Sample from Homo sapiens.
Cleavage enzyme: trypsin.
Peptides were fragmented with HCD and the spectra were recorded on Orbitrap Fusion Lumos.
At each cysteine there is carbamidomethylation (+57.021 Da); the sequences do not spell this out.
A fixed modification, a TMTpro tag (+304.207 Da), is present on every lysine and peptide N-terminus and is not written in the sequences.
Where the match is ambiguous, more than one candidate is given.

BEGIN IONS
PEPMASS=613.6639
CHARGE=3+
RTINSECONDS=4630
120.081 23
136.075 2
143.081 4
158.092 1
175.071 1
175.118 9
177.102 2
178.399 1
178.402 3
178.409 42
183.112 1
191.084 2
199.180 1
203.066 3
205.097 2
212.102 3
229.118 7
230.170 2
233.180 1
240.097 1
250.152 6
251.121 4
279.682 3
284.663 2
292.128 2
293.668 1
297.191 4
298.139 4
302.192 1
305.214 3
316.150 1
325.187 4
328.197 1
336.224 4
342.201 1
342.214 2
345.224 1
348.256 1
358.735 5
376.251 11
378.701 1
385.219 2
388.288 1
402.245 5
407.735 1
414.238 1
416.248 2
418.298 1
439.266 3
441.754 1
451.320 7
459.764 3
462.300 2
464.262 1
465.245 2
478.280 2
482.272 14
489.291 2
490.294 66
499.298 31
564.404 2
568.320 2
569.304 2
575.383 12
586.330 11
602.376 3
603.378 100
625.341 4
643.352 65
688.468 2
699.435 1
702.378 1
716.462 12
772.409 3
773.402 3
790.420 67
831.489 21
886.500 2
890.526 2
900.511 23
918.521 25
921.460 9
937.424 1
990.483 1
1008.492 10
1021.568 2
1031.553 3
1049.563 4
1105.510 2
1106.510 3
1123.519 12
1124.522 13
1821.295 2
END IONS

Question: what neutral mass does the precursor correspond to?
Neutral mass = 3 × (m/z − 1.00728) = 1837.970 Da.

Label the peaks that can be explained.
y1 175.118; y3 345.224; y4 402.245; y5 499.298; y5(2+) 250.152; y6 586.330; y6(2+) 293.668; y7 643.352; y8 790.420; y9 921.460; y10 1008.492; y11 1123.519; b1 376.251; b2 490.294; b3 603.378; b4 716.462; b5 831.489; b6 918.521; b7 1049.563; y1-NH3 158.092; y3-NH3 328.197; y4-NH3 385.219; y5-NH3 482.272; y6-H2O 568.320; y6-NH3 569.304; y6-H2O(2+) 284.663; y7-H2O 625.341; y8-H2O 772.409; y10-H2O 990.483; y11-H2O 1105.510; b4-NH3 699.435; b6-H2O 900.511; b7-H2O 1031.553; a1 348.256; a2 462.300; a3 575.383; a4 688.468; a6 890.526; a7 1021.568; int DS-CO 175.071; int FG-CO 177.102; int DS 203.066; int FG 205.097; int PGG 212.102; int LD 229.118; int FGS 292.128; int LDS-H2O 298.139; int LDS 316.150; int PGGL 325.187; int LLD 342.201; F immonium 120.081; intact tag 305.214; y11-H2O isotope 1106.510; y11 isotope 1124.522

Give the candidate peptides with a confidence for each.
  ANLLDSMFGSPGGLR (confident)